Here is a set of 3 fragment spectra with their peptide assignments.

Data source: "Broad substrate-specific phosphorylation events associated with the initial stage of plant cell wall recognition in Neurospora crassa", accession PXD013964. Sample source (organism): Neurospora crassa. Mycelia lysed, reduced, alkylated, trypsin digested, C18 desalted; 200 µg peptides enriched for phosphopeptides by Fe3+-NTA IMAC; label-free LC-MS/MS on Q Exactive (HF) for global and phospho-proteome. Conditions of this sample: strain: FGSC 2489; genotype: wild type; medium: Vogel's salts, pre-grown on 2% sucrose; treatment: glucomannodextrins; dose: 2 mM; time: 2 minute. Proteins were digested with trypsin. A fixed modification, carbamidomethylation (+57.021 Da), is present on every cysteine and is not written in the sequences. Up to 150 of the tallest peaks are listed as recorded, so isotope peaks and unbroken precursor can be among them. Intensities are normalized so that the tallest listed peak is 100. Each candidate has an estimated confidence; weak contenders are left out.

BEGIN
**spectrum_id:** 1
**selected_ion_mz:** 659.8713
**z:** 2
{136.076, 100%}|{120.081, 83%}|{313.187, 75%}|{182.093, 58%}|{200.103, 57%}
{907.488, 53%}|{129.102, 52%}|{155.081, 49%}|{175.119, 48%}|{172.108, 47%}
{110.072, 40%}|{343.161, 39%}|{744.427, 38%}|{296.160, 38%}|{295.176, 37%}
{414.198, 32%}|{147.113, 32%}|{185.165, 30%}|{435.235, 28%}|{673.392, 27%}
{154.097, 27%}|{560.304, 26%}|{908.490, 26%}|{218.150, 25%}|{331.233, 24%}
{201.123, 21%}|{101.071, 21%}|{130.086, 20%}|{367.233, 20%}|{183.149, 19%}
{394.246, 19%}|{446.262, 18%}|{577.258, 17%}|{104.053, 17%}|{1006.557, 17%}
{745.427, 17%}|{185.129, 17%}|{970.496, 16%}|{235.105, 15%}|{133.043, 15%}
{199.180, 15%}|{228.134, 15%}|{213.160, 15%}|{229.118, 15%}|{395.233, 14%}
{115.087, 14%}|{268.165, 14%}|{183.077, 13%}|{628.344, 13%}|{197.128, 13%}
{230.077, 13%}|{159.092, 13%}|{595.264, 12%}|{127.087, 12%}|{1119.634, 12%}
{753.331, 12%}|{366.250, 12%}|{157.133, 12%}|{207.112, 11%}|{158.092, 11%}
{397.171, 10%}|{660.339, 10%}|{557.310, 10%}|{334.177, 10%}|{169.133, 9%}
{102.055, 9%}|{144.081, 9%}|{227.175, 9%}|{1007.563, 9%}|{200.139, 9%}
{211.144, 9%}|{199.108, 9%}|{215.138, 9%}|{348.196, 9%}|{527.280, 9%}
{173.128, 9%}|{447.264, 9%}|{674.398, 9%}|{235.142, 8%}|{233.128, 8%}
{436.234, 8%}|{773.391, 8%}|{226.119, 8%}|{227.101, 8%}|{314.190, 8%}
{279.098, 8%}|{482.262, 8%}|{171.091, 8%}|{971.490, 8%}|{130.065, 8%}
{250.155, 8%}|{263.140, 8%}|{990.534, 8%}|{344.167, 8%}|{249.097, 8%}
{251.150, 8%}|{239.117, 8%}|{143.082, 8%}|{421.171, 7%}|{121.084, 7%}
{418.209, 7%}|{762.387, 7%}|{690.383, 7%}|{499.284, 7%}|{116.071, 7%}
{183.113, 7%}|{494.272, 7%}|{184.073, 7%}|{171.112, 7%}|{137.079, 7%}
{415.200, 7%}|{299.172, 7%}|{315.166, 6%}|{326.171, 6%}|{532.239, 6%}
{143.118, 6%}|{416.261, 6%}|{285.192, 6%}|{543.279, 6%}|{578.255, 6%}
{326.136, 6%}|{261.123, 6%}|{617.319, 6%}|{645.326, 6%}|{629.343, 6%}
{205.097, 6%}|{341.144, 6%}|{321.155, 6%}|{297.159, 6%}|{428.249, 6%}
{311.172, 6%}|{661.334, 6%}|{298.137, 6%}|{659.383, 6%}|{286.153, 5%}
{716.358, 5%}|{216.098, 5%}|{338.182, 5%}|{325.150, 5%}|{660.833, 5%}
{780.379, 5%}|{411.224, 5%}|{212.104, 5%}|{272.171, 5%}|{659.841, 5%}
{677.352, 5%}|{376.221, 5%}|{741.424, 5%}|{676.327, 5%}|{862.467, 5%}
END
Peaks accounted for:
  147.113 y1 +K
  218.150 y2 +A
  331.233 y3 +L
  446.262 y4 +D
  560.304 y5 +N
  673.392 y6 +L
  744.427 y7 +A
  907.488 y8 +Y
  1006.557 y9 +V
  1119.634 y10 +L
  200.103 b2 +QA
  313.187 b3 +L
  129.102 y1-H2O
  130.086 y1-NH3
  200.139 y2-H2O
  201.123 y2-NH3
  428.249 y4-H2O
  543.279 y5-NH3
  182.093 b2-H2O
  183.077 b2-NH3
  295.176 b3-H2O
  296.160 b3-NH3
  394.246 b4-H2O
  395.233 b4-NH3
  557.310 b5-H2O
  628.344 b6-H2O
  741.424 b7-H2O
  970.496 b9-H2O
  101.071 a1
  172.108 a2
  285.192 a3
  157.133 internal AL-CO
  185.129 internal AL
  185.165 internal LV-CO
  213.160 internal LV
  228.134 internal LN
  229.118 internal DL
  230.077 internal ND
  235.142 internal VY-CO
  263.140 internal VY
  299.172 internal ALN
  334.177 internal VYA
  343.161 internal LND
  376.221 internal LVY
  414.198 internal ALND
  136.076 imm. Y
  137.079 imm. Y isotope
  314.190 b3 isotope
  344.167 internal LND isotope
  415.200 internal ALND isotope
  447.264 y4 isotope
  629.343 b6-H2O isotope
  674.398 y6 isotope
  745.427 y7 isotope
  908.490 y8 isotope
  1007.563 y9 isotope
Putative peptide: QALVYALNDLAK
Probability: 99%
Bond coverage: 10 of 11 | Source protein: ATP-dependent RNA helicase cyt-19, mitochondrial (cyt-19, Q1K8F7) | Precursor neutral mass: 1317.728 Da | Order taken from the database: Q1-A2

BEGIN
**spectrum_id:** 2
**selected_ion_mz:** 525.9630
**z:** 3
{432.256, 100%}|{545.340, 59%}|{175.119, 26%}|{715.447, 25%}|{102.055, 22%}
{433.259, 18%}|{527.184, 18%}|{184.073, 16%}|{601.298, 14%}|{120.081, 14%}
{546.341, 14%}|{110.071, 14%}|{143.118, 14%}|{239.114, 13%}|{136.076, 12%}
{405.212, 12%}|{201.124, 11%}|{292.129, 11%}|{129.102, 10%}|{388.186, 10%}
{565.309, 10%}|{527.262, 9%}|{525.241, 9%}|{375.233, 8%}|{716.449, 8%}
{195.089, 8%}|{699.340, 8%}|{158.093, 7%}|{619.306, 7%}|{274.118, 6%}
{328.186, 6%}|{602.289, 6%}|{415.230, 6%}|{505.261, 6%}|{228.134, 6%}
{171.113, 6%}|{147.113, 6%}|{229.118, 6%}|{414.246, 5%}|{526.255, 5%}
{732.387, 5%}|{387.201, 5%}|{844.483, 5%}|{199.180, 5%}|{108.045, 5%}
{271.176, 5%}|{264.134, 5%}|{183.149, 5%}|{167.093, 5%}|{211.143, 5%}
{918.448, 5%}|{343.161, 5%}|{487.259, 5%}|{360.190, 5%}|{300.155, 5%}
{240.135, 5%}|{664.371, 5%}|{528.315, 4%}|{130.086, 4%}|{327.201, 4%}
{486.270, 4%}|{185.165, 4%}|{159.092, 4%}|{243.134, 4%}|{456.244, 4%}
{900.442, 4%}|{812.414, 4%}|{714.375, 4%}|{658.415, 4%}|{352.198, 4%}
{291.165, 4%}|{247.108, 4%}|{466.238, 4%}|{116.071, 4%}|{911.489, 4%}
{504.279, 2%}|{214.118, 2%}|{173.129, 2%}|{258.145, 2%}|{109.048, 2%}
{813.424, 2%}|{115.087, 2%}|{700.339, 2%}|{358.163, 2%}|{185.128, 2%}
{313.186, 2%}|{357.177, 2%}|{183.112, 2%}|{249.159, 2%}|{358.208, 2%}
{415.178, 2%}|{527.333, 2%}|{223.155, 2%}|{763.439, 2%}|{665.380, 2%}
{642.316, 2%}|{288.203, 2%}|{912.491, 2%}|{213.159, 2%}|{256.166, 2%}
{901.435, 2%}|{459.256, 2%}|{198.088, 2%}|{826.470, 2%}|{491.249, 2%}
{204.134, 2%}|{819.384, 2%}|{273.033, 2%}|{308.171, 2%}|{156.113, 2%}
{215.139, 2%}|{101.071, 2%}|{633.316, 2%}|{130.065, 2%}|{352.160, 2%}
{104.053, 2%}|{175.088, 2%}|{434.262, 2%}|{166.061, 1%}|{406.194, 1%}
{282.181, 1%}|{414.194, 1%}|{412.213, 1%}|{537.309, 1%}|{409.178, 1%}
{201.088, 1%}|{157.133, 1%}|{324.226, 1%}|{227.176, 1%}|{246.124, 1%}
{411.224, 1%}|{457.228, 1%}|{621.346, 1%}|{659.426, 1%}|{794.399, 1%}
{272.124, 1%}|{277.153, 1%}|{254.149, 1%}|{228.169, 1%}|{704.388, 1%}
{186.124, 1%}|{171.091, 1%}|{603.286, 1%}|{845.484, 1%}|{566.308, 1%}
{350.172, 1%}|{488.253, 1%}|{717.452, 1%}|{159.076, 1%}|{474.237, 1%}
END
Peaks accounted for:
  175.119 y1 +R
  288.203 y2 +L
  375.233 y3 +S
  432.256 y4 +G
  545.340 y5 +L
  658.415 y6 +L
  715.447 y7 +G
  844.483 y8 +E
  292.129 b2 +QY
  405.212 b3 +L
  504.279 b4 +V
  619.306 b5 +D
  732.387 b6 +L
  918.448 b8 +EG
  158.093 y1-NH3
  271.176 y2-NH3
  358.208 y3-NH3
  414.246 y4-H2O
  415.230 y4-NH3
  528.315 y5-NH3
  826.470 y8-H2O
  274.118 b2-H2O
  387.201 b3-H2O
  388.186 b3-NH3
  486.270 b4-H2O
  487.259 b4-NH3
  601.298 b5-H2O
  602.289 b5-NH3
  714.375 b6-H2O
  900.442 b8-H2O
  101.071 a1
  264.134 a2
  143.118 internal GL-CO
  171.113 internal GL
  173.129 internal SL-CO
  183.112 internal SL-H2O
  185.165 internal LV-CO
  199.180 internal LL-CO
  201.124 internal SL
  213.159 internal LV
  215.139 internal LE-CO
  227.176 internal LL
  229.118 internal DL
  240.135 internal LGS-H2O
  243.134 internal LE
  249.159 internal YL-CO
  258.145 internal LGS
  277.153 internal YL
  300.155 internal LEG
  328.186 internal LVD
  415.178 internal DLEG
  457.228 internal VDLE
  491.249 internal YLVD
  102.055 imm. E
  136.076 imm. Y
  433.259 y4 isotope
  434.262 y4 2nd isotope
  546.341 y5 isotope
  716.449 y7 isotope
  717.452 y7 2nd isotope
  845.484 y8 isotope
Putative peptide: QYLVDLEGLLGSLR
Probability: 99%
Bond coverage: 12 of 13 | Source protein: C2H2 finger domain-containing protein (NCU04022, Q1K608) | Precursor neutral mass: 1574.867 Da | Order taken from the database: Q1-Y2

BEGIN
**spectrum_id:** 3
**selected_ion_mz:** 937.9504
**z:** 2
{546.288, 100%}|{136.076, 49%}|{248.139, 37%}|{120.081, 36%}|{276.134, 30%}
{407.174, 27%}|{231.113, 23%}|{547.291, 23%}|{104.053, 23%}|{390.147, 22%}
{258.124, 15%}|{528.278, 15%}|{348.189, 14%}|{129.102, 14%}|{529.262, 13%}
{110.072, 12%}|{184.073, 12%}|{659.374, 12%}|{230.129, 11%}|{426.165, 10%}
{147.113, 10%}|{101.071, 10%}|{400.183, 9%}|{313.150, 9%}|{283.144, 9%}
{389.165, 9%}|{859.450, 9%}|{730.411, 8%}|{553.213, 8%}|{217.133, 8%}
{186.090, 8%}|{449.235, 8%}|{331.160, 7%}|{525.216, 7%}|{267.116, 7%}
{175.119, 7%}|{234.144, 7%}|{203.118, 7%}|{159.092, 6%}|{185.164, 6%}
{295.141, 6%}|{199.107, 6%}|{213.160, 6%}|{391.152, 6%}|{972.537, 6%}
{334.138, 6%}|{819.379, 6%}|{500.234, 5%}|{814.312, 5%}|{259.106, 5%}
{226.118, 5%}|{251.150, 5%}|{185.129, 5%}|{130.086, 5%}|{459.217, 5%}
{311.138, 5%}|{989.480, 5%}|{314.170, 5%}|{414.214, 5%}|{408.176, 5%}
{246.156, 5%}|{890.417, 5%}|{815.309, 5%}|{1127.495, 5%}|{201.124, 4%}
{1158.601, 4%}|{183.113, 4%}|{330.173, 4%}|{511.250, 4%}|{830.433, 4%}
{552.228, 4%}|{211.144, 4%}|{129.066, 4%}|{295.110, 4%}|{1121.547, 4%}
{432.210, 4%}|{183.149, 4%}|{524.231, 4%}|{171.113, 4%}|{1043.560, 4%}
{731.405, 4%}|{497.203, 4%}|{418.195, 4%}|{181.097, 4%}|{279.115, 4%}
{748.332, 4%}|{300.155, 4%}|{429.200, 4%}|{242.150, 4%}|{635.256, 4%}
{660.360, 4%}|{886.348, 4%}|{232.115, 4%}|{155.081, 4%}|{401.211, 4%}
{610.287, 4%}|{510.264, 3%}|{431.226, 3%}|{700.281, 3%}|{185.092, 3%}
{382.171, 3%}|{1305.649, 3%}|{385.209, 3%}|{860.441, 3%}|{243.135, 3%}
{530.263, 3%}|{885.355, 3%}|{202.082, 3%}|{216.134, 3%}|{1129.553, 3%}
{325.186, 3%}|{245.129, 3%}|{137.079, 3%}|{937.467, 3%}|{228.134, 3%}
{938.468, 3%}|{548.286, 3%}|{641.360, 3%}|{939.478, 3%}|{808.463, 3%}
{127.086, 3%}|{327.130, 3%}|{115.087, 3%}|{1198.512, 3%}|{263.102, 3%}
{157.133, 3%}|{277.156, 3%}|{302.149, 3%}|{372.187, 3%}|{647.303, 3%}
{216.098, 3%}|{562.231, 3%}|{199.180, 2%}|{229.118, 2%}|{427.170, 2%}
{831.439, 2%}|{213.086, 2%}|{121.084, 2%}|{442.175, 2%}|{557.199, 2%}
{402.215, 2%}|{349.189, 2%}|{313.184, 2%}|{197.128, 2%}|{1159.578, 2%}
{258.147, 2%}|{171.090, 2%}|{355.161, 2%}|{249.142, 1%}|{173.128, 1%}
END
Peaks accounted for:
  147.113 y1 +K
  234.144 y2 +S
  348.189 y3 +N
  449.235 y4 +T
  546.288 y5 +P
  659.374 y6 +L
  730.411 y7 +A
  859.450 y8 +E
  972.537 y9 +L
  1043.560 y10 +A
  1158.601 y11 +D
  276.134 b2 +QF
  407.174 b3 +M
  129.102 y1-H2O
  130.086 y1-NH3
  216.134 y2-H2O
  330.173 y3-H2O
  331.160 y3-NH3
  431.226 y4-H2O
  432.210 y4-NH3
  528.278 y5-H2O
  529.262 y5-NH3
  641.360 y6-H2O
  258.124 b2-H2O
  259.106 b2-NH3
  389.165 b3-H2O
  390.147 b3-NH3
  552.228 b4-H2O
  553.213 b4-NH3
  700.281 b5-NH3
  814.312 b6-H2O
  885.355 b7-H2O
  886.348 b7-NH3
  1127.495 b9-H2O
  1198.512 b10-H2O
  101.071 a1
  248.139 a2
  157.133 internal AL-CO
  171.113 internal PT-CO
  181.097 internal PT-H2O
  183.149 internal LP-CO
  184.073 internal NS-H2O
  185.129 internal AL
  199.107 internal PT
  202.082 internal NS
  211.144 internal LP
  216.098 internal TN
  243.135 internal LE
  263.102 internal FD
  267.116 internal MY-CO
  279.115 internal FM
  283.144 internal YF-CO
  295.110 internal MY
  295.141 internal PTN-H2O
  300.155 internal DAL
  311.138 internal YF
  313.150 internal PTN
  314.170 internal ALE
  334.138 internal FDA
  385.209 internal ALEA
  400.183 internal PTNS
  426.165 internal YFD
  429.200 internal DALE
  497.203 internal YFDA
  104.053 imm. M
  120.081 imm. F
  136.076 imm. Y
  121.084 imm. F isotope
  137.079 imm. Y isotope
  249.142 a2 isotope
  349.189 y3 isotope
  391.152 b3-NH3 isotope
  408.176 b3 isotope
  427.170 internal YFD isotope
  530.263 y5-NH3 isotope
  547.291 y5 isotope
  815.309 b6-H2O isotope
Putative peptide: QFMYFDALEALPTNSK
Probability: 99%
Bond coverage: 13 of 15 | Source protein: Ubiquitin-activating enzyme E1 1 (NCU04370, Q7RWR0) | Precursor neutral mass: 1873.886 Da | Order taken from the database: Q1-F2, Y4-F5